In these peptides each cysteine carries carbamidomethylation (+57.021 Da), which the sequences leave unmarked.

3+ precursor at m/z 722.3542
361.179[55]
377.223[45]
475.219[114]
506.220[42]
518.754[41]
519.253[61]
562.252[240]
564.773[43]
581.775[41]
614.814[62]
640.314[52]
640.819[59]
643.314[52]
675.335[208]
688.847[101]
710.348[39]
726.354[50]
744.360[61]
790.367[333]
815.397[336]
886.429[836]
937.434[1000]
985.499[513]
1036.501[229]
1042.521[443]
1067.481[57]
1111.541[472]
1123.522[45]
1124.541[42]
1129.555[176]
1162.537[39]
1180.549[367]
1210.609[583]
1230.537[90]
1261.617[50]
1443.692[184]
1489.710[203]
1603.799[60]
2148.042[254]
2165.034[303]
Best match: not identified

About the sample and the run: Material from Homo sapiens was analysed. Digestion of the proteins employed trypsin. Acquired on timsTOF Pro with CID.